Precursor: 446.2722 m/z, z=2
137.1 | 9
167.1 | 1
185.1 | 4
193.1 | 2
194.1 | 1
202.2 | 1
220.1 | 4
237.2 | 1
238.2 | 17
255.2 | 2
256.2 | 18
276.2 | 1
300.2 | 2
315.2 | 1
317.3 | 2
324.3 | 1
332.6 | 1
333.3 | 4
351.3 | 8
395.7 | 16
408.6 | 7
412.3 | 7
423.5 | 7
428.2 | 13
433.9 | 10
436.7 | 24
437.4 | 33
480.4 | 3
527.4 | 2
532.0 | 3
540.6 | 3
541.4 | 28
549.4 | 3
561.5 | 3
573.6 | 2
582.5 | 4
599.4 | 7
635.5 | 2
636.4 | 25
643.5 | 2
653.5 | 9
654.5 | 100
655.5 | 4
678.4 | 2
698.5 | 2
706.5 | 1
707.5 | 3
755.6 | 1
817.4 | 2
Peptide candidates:
* TK[Label:13C(6)15N(2)]LENIR[Label:13C(6)15N(4)] [near certain]
Theoretical neutral mass: 890.5304 Da
Explained intensity: 63%
Source protein: Uncharacterized protein (NWMN_0752, A0A0H3KF72)
Protein positions: 69-75
Species: Staphylococcus aureus
Order taken from the database: N5-I6
Assigned peaks: y1 (185.1), y3 (412.3), y4 (541.4), y5 (654.5), y6 2+ (395.7), b2 (238.2), b3 (351.3), b4 (480.4), b6 (707.5), y5-H2O (636.4), b2-H2O (220.1), b3-H2O (333.3), precursor-H2O 2+ (437.4), y5 M+1 (655.5)

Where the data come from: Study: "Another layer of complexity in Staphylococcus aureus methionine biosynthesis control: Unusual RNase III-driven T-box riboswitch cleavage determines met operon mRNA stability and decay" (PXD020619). The specimen is from Staphylococcus aureus subsp. aureus str. Newman. Conditions of this sample: strain: Newman; material: cells; medium: chemically defined medium without methionine; treatment: methionine addition after methionine deprivation; dose: 10 mM methionine. Protease used: trypsin. Expect fragment mass errors of up to 0.5 m/z.